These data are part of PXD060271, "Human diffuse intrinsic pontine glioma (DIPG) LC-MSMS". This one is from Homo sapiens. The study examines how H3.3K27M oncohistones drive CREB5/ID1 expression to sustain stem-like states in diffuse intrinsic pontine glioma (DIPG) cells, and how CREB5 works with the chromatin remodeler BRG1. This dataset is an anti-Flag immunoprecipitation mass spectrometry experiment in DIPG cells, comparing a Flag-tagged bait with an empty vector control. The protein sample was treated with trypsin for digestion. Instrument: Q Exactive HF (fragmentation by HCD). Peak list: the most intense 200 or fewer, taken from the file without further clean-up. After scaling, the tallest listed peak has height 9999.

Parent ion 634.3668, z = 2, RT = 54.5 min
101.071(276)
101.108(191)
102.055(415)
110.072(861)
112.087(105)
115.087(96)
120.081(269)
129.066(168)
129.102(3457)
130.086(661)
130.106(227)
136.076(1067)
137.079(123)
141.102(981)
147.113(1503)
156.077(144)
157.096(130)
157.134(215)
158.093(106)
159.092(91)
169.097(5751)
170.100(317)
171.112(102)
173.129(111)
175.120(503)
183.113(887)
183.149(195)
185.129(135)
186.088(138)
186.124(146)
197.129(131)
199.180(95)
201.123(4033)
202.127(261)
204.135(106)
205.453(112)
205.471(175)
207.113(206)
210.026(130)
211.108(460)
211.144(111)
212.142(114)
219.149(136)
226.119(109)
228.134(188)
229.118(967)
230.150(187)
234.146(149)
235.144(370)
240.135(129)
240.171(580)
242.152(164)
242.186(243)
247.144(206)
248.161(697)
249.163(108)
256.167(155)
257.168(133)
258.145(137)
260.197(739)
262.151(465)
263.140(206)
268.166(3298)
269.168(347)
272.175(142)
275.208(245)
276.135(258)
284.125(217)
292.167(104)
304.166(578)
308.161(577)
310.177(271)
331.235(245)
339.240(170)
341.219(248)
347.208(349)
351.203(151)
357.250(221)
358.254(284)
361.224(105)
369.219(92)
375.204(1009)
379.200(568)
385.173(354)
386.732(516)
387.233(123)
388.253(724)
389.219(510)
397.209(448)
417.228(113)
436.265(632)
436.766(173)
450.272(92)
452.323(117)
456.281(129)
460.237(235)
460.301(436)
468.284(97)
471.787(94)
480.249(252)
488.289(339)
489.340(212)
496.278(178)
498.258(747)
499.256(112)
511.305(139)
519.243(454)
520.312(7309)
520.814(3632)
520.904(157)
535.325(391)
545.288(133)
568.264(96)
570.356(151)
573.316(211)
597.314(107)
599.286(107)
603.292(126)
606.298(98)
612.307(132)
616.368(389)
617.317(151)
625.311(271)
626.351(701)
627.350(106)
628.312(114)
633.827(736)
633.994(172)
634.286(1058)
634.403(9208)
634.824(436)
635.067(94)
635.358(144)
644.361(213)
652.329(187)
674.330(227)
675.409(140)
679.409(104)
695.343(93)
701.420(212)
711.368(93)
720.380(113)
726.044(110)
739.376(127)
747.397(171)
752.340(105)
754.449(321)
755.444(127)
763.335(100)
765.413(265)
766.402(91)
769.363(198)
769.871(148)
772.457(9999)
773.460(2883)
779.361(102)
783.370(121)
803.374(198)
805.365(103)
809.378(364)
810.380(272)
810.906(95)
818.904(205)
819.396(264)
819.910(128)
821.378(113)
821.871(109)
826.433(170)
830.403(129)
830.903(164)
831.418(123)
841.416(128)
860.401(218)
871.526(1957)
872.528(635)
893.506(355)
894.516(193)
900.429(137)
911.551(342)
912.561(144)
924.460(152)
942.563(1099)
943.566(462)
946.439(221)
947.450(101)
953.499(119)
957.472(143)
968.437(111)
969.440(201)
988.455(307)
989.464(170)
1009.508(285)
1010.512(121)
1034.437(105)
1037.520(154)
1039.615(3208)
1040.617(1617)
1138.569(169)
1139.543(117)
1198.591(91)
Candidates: {"EVPAVPE[Carbamidomethyl]TLKK": 0.70, "none of these": 0.30}
Observed mass: 1266.719 Da
Fragment assignments:
m/z 101.108: K immonium
m/z 102.055: a1
m/z 129.102: y1-H2O
m/z 130.086: y1-NH3
m/z 130.106: y1-H2O+i
m/z 141.102: int PA-CO
m/z 147.113: y1
m/z 169.097: int PA
m/z 170.100: int PA+i
m/z 171.112: int AV
m/z 197.129: int VP
m/z 201.123: a2
m/z 202.127: a2+i
m/z 211.108: b2-H2O
m/z 229.118: b2
m/z 242.186: int LK
m/z 268.166: int VPA
m/z 269.168: int VPA+i
m/z 275.208: y2
m/z 284.125: int PE[Carbamidomethyl]
m/z 308.161: b3-H2O
m/z 379.200: b4-H2O
m/z 385.173: int PE[Carbamidomethyl]T
m/z 386.732: y6²⁺
m/z 387.233: y6²⁺+i
m/z 397.209: b4
m/z 436.265: y7²⁺
m/z 436.766: y7²⁺+i
m/z 468.284: a5
m/z 471.787: y8²⁺
m/z 489.340: y4
m/z 496.278: b5
m/z 498.258: int PE[Carbamidomethyl]TL
m/z 511.305: y9-H2O²⁺
m/z 520.312: y9²⁺
m/z 520.814: y9²⁺+i
m/z 626.351: int PE[Carbamidomethyl]TLK
m/z 627.350: int PE[Carbamidomethyl]TLK+i
m/z 652.329: int PAVPE[Carbamidomethyl]T
m/z 675.409: y5
m/z 754.449: y6-H2O
m/z 772.457: y6
m/z 773.460: y6+i
m/z 871.526: y7
m/z 872.528: y7+i
m/z 942.563: y8
m/z 943.566: y8+i
m/z 1039.615: y9
m/z 1040.617: y9+i